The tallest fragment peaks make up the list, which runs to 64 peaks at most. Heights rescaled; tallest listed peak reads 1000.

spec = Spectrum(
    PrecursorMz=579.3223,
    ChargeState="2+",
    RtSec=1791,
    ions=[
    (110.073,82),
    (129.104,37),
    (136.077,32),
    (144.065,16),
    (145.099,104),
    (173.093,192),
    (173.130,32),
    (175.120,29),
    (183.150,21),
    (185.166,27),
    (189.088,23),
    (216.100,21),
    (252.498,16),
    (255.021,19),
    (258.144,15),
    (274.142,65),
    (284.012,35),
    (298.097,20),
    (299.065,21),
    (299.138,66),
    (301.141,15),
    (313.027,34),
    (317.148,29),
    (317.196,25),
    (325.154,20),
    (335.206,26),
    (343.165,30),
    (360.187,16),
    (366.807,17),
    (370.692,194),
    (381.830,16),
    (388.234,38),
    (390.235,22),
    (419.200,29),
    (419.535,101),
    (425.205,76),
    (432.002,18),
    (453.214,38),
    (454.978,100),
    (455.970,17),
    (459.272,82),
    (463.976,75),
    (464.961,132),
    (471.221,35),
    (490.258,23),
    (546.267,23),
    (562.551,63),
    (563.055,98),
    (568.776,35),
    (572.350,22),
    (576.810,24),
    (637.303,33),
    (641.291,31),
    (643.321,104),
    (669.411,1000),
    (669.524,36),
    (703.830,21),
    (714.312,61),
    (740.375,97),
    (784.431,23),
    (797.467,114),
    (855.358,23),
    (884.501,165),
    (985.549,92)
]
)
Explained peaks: 175.12 y1; 317.20 y3; 388.23 y4; 459.27 y5; 572.35 y6; 669.41 y7; 335.21 y7 2+; 797.47 y8; 884.50 y9; 985.55 y10; 173.09 b2; 274.14 b3; 343.17 b4-H2O; 471.22 b5-H2O; 145.10 a2; 189.09 internal-TS; 216.10 internal-SQ; 299.14 internal-TSQ-H2O; 317.15 internal-TSQ
Peptide call: TATSQPIAAAAR
Certainty: near certain, 99%
Lower-ranked matches: nothing close
Molecular formula: C48H84N16O17
Monoisotopic mass: 1156.6200 Da
Backbone bonds with an ion: 9 of 11
From protein: Ubiquitin conjugation factor E4 B (UBE4B, O95155)
Residues the ladder does not order: T1-A2

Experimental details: Sample organism: Homo sapiens. The technique used to fragment the peptides was HCD.